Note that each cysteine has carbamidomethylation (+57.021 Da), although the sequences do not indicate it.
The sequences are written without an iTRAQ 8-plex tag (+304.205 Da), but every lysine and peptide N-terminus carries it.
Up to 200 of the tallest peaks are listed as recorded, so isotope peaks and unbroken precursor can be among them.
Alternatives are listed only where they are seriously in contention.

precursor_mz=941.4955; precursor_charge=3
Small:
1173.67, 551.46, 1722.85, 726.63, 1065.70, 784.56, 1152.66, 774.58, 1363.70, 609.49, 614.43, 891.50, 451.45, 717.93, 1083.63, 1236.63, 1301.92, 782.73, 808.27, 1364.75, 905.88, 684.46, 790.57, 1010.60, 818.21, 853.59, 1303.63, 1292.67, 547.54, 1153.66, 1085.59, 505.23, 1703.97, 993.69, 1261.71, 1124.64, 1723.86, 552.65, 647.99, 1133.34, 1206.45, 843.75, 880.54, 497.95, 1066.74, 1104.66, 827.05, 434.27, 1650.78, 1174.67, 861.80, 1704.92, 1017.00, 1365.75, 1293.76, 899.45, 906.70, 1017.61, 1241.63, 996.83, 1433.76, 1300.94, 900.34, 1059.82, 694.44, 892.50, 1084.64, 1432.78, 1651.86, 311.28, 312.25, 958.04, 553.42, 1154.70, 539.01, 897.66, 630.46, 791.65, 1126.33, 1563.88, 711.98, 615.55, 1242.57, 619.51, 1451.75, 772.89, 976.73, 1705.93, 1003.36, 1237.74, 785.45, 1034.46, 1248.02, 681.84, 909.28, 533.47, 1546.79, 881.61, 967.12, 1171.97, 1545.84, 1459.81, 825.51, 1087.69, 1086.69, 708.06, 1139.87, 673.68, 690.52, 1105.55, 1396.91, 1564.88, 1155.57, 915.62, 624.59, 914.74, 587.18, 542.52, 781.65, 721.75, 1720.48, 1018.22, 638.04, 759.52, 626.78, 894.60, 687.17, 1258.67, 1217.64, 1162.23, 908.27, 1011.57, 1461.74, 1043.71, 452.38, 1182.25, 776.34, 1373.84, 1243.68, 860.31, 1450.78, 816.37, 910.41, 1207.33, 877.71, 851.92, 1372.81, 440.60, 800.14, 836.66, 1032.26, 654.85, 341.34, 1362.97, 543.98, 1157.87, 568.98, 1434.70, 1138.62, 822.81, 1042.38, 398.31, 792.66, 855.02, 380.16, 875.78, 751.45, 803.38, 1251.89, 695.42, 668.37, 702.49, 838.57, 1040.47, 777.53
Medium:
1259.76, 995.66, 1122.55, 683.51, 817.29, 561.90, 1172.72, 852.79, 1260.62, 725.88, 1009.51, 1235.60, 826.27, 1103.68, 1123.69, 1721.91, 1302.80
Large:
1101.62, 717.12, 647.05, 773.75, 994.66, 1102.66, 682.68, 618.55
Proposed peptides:
1) ELM(ox)GEEILGASLSAP(ox)LTCYK, probability 50%
Explained peaks: y6 at 1101.62, b11-H2O++ at 717.12, b9++ at 647.05, b12-H2O++ at 773.75, y6 13C at 1102.66, b10++ at 682.68, b8++ at 618.55, y8 at 1259.76, b7 at 1122.55, b7++ at 561.90, y7 at 1172.72, y8 13C at 1260.62, b11++ at 725.88, b6 at 1009.51, b8 at 1235.60, b13++ at 826.27, b7 13C at 1123.69, b14 at 1721.91, y7 13C at 1173.67, y6++ at 551.46, b14 13C at 1722.85, b10 at 1363.70, y2 at 614.43, y1 at 451.45, y6-H2O at 1083.63, b8 13C at 1236.63, b10 13C at 1364.75, b6 13C at 1010.60, b9 at 1292.67, b5 at 880.54, b9 13C at 1293.76, b3 at 694.44, b11-H2O at 1432.78, y2 13C at 615.55, b5 13C at 881.61, y1 13C at 452.38, b3 13C at 695.42

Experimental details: Material from Rattus rattus was analysed. Sample conditions: material: INS-1E insulinoma cells; strain: INS-1E. For digestion, trypsin was used. MS instrument: LTQ Orbitrap Velos | fragmentation: CID. The fragment scans are low resolution (about ±0.5 m/z).